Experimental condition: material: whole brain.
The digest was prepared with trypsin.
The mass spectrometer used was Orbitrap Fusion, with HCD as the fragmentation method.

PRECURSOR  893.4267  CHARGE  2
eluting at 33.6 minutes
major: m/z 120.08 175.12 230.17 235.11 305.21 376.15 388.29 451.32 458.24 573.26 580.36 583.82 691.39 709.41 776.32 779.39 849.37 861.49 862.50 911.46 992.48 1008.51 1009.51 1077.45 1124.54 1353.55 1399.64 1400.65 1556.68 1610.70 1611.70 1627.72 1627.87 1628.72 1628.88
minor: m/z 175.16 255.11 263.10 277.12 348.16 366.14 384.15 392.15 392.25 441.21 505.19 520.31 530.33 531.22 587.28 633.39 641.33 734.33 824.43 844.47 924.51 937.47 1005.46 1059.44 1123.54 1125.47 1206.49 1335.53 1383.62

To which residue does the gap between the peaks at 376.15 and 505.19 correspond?
Difference 129.04, in line with glutamate (E) (residue mass 129.04).

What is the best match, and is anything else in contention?
[Acetyl]-ADFEDRVSDEEK[TMTpro], probability 99%

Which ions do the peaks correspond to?
mz,ion
120.08,imm(F)
305.21,intact tag
348.16,a3
376.15,b3
392.15,int. DFE
451.32,y1
458.24,int. DRVS
505.19,b4
580.36,y2
583.82,y7++
641.33,y8++
691.39,y3-H2O
709.41,y3
776.32,b6
779.39,y10++
824.43,y4
911.46,y5
1059.44,b9-H2O
1077.45,b9
1206.49,b10
1335.53,b11

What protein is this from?
F-actin-capping protein subunit alpha-1 (Capza1, B2GUZ5), residues 2 to 13 (not unique: other genes encoding it, 1).

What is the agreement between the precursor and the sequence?
Theoretical m/z 893.4267; mass error 0.0 ppm.

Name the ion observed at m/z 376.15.
The peak at m/z 376.15 is the ion b3, which here means the first 3 residues (ADF), charge 1+.

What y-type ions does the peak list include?
y1, y2, y3, y4, y5, y7, y8 and y10.